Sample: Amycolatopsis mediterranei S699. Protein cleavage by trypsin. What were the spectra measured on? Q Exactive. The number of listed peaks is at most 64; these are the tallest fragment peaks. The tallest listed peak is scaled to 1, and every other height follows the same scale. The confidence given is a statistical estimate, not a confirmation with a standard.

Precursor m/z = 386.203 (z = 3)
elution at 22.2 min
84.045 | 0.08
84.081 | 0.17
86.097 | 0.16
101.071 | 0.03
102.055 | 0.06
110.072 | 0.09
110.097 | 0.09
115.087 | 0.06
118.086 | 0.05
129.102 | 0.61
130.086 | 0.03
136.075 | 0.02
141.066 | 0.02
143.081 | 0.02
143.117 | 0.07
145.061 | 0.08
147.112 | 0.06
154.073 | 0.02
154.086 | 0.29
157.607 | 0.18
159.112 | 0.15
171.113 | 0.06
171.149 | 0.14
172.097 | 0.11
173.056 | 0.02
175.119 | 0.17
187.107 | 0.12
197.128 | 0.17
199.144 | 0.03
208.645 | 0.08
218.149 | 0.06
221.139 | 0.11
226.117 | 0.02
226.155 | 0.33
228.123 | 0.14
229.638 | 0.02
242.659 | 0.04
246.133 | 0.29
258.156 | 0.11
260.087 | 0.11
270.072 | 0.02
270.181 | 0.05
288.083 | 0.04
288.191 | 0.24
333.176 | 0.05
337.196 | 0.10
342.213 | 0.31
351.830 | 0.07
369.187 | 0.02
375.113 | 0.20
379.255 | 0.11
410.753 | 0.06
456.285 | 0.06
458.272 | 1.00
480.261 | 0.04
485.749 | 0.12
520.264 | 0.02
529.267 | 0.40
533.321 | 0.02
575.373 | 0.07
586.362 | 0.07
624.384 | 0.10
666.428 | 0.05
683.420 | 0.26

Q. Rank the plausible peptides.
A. VSGDDPKPSVR 99%

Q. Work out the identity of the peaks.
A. Imm-K-NH3 84.081; a2 159.112; y1 175.119; b2 187.107; b3-H2O 226.117; y4 2+ 229.638; int(SGD) 260.087; int(GDD) 288.083; y6 2+ 342.213; int(SGDD) 375.113; y4 458.272; y9 2+ 485.749; y10-H2O 2+ 520.264; y10 2+ 529.267; y5 586.362; y6 683.420